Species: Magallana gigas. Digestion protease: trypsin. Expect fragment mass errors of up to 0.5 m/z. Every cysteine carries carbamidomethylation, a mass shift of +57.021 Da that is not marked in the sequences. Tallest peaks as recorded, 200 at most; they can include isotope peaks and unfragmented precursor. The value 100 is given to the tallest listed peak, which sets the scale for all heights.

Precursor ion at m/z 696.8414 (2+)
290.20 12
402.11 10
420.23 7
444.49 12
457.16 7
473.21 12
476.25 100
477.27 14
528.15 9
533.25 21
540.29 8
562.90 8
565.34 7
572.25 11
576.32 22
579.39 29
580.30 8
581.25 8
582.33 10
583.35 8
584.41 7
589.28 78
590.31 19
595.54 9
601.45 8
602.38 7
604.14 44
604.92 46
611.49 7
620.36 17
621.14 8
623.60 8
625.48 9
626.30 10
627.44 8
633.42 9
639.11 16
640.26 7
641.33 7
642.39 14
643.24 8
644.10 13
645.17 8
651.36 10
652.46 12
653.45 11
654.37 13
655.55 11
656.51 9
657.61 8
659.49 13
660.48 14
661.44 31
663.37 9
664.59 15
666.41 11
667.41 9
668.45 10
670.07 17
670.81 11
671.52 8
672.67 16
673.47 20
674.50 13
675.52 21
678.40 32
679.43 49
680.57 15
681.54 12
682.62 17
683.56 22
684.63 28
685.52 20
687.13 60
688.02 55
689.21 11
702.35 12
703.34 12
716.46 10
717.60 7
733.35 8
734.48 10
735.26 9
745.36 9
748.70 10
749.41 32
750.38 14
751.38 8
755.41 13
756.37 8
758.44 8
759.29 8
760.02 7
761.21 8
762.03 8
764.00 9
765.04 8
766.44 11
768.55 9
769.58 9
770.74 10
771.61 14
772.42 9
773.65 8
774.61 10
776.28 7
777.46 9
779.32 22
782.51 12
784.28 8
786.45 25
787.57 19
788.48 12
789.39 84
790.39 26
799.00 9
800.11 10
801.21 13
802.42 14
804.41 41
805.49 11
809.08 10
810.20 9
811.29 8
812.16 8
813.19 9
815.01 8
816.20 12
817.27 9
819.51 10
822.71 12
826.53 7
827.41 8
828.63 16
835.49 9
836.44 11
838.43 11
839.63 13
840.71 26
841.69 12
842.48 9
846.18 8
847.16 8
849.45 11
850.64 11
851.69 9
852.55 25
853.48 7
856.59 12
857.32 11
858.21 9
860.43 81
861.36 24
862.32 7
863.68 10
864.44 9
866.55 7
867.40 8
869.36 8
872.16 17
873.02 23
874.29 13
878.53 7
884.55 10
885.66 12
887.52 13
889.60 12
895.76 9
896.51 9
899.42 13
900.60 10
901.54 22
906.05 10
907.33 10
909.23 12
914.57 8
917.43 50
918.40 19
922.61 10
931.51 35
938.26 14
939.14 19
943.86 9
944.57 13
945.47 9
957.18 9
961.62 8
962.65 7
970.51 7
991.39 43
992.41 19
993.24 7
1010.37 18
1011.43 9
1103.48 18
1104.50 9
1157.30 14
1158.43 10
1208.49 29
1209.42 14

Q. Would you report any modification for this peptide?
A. No.

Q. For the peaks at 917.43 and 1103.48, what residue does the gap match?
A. gap=186.05; residue=tryptophan (W); residue mass=186.08

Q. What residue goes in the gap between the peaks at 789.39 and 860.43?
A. The observed gap, 71.04, agrees with the residue mass of alanine (A), 71.04.

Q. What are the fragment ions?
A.
y2: 290.20
y3: 476.25
y4: 589.28
y5: 702.35
y6: 789.39
y7: 860.43
y8: 991.39
y10: 1208.49
y10 2+: 604.92
y11 2+: 661.44
b4: 402.11
b5: 533.25
b6: 604.14
b8: 804.41
b9: 917.43
b10: 1103.48
b9-H2O: 899.42
y3 13C: 477.27
y4 13C: 590.31
y6 13C: 790.39
b8 13C: 805.49
y7 13C: 861.36
b9 13C: 918.40
y8 13C: 992.41
b10 13C: 1104.50
y10 13C: 1209.42

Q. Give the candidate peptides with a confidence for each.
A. ALGCMASLIWDR
Probability: 0.99